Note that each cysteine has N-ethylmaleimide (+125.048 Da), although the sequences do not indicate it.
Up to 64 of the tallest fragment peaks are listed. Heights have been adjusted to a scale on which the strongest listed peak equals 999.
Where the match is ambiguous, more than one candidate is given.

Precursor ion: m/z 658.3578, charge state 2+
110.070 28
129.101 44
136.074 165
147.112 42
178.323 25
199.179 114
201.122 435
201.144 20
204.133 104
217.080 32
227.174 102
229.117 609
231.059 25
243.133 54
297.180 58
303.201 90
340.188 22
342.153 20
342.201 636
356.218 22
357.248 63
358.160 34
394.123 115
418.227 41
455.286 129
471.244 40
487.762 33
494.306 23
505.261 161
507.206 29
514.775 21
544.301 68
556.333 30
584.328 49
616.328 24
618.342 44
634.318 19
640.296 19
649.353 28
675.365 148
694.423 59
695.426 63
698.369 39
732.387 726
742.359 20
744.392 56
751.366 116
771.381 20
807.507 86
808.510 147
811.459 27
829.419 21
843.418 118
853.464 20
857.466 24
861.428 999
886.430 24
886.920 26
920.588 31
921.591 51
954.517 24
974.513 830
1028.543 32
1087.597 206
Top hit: DLLLEGGISDVGK
Confidence in the match: very strong
Other candidates: nothing close
Mods: none
Chemical formula: C57H98N14O21
Bonds covered: 11 of 12
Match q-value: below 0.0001
Order not shown by the fragments: D1-L2
Interpreted peaks: y1 at 147.112, y2 at 204.133, y3 at 303.201, y4 at 418.227, y5 at 505.261, y6 at 618.342, y7 at 675.365, y8 at 732.387, y9 at 861.428, y10 at 974.513, y10^2 at 487.762, y11 at 1087.597, y11^2 at 544.301, b2 at 229.117, b3 at 342.201, b4 at 455.286, b5 at 584.328, b7 at 698.369, b8 at 811.459, y1-H2O at 129.101, y9-H2O at 843.418, a2 at 201.122, a5 at 556.333, p-H2O^2 at 649.353, LL-CO internal at 199.179, LL internal at 227.174, LE internal at 243.133, LLE internal at 356.218

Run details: Organisms in this study: Yarrowia lipolytica and Rhodotorula toruloides. Sample conditions: strain: IFO0880; material: cells; method: label-free data-dependent acquisition, Orbitrap Fusion Lumos. The digest was prepared with trypsin. The fragments were produced by HCD.